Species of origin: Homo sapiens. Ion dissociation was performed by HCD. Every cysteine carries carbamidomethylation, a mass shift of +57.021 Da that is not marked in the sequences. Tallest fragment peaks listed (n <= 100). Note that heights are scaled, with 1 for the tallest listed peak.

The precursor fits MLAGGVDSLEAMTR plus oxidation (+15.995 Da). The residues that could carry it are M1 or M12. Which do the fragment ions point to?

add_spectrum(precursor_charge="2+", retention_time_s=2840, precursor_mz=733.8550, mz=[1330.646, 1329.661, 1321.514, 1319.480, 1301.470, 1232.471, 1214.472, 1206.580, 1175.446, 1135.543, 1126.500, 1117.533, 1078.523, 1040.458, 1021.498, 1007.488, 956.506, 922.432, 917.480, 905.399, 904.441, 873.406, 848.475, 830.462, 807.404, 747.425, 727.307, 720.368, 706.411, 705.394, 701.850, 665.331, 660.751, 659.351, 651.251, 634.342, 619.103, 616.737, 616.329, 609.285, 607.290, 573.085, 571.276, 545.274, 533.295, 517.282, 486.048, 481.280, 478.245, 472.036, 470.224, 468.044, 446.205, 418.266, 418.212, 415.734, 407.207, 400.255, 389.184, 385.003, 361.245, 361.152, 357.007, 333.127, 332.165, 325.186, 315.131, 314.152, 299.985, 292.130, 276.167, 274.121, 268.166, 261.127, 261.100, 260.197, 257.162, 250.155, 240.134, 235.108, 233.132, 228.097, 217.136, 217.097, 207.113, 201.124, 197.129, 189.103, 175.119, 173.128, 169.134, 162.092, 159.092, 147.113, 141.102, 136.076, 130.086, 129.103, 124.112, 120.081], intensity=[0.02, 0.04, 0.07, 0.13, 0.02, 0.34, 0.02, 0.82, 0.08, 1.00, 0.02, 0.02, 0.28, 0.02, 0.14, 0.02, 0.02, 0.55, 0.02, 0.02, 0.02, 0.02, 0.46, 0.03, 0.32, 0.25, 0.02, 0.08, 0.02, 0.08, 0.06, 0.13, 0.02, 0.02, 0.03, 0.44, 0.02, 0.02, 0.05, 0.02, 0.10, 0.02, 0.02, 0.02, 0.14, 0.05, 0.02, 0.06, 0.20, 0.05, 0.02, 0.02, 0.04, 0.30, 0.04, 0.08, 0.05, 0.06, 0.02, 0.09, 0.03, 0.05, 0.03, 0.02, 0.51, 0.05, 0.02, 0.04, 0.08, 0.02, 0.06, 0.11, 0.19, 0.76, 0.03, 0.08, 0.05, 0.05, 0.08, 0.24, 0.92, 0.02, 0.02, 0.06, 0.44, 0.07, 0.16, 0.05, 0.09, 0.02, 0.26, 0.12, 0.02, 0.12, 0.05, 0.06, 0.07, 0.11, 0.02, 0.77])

ion(s): b2 at 261.127, y11 at 1135.543 and y12 at 1206.580 | fits: M1 | does not fit: M12. M1 is the modified position, so the peptide reads M(ox)LAGGVDSLEAMTR.

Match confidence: 99%
Peak labels: 173.128 -> int SL-CO, 175.119 -> y1, 197.129 -> b2-CH4SO, 201.124 -> int SL, 233.132 -> a2, 261.127 -> b2, 268.166 -> b3-CH4SO, 276.167 -> y2, 314.152 -> b3-H2O, 325.186 -> b4-CH4SO, 332.165 -> b3, 389.184 -> b4, 407.207 -> y3, 418.212 -> a5, 446.205 -> b5, 478.245 -> y4, 481.280 -> b6-CH4SO, 517.282 -> a6, 545.274 -> b6, 607.290 -> y5, 701.850 -> parent-CH4SO²⁺, 720.368 -> y6, 807.404 -> y7, 905.399 -> y8-NH3, 922.432 -> y8, 1021.498 -> y9, 1078.523 -> y10, 1117.533 -> y11-H2O, 1135.543 -> y11, 1206.580 -> y12